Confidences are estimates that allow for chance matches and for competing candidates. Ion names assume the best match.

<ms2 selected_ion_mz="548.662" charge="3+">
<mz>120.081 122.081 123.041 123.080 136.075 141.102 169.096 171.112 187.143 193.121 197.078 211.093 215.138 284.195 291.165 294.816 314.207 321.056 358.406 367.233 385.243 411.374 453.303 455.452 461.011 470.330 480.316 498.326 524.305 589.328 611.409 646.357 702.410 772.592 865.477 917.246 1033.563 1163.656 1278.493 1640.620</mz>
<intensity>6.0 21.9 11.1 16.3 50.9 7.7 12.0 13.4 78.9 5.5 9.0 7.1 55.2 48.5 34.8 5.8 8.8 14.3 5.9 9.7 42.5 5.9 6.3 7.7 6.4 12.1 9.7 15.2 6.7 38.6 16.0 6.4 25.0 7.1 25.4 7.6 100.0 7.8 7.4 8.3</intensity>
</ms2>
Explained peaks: y3 +SGK (291.165), y6 +NAL (589.328), y7 +L (702.410), y8 +Y (865.477), y10 +PA (1033.563), b2 +TL (215.138), b3 +V (314.207), b4 +A (385.243), b5 +I (498.326), b6 +L (611.409), b4-18 (367.233), b5-18 (480.316), a2 (187.143), a5 (470.330), int(PA-28) (141.102), int(PA) (169.096), int(VA) (171.112), int(LVA) (284.195), Y immonium (136.075)
Suggested sequence: TLVAILPAYLNALSGK
Certainty: almost certain
Also possible: none
Modified residues: none; Formula: C77H130N18O21; Share of listed intensity explained: 77%; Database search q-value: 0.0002; Neutral mass: 1642.964 Da; Order taken from the database: T1-L2, P7-A8, N11-L13, S14-K16

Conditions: The sample was sourced from Arabidopsis thaliana. Sample conditions: strain: Col-0; extract: anti-YFP co-immunoprecipitate. Digestion of the proteins employed trypsin. The mass spectrometer used for acquisition was Q Exactive. Charge deconvolution was applied to those fragments whose charge was readable.